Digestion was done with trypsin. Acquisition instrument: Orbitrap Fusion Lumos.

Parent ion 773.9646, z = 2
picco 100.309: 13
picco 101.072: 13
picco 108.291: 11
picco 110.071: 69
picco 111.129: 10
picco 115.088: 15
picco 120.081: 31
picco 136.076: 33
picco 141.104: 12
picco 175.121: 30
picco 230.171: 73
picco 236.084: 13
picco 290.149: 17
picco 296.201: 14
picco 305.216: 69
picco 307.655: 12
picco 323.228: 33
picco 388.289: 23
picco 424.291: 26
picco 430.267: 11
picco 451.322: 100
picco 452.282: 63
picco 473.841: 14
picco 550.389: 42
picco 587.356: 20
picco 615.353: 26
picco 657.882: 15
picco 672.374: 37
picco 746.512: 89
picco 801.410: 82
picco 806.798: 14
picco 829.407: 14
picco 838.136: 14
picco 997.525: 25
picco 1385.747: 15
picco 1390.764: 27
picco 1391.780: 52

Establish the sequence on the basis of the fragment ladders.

For the precursor at m/z 773.9646 in charge state 2+, the neutral mass is 1545.915 Da.

With water plus a proton (19.018) as the starting point, the y ladder from the C-terminus reads:
y1 451.322: +432.304 = K(+304.21)
y2 550.389: +99.067 = V
y4 746.512: +196.123 = a mass that would fit P + V
Remainder from the last y ion to MH+: 800.41 = an unassigned stretch

b-ion series, N-terminus onward, starting at 1.007 (a proton):
b1 452.282: +451.275 = F with the terminal +304.21
b2 615.353: +163.071 = Y
b3 672.374: +57.021 = G
b4 801.410: +129.036 = E
b6 997.525: +196.115 = a mass that would fit P + V
End of the b ladder to MH+ - H2O: 531.39 = a mass that would fit K(+304.21) + V

From these steps alone: [+304.2071]-FYGE<196.115>VK[+304.2071].

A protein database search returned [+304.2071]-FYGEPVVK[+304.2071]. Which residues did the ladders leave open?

PV weighs 196.121, for the gap of 196.115.
The whole peptide comes to 1545.905 Da, against 1545.915 measured.

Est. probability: 0.99
Peak assignments:
  120.081 imm F
  136.076 imm Y
  305.216 intact tag
  424.291 a1+
  451.322 y1+
  452.282 b1+
  550.389 y2+
  587.356 a2+
  615.353 b2+
  672.374 b3+
  746.512 y4+
  801.410 b4+
  997.525 b6+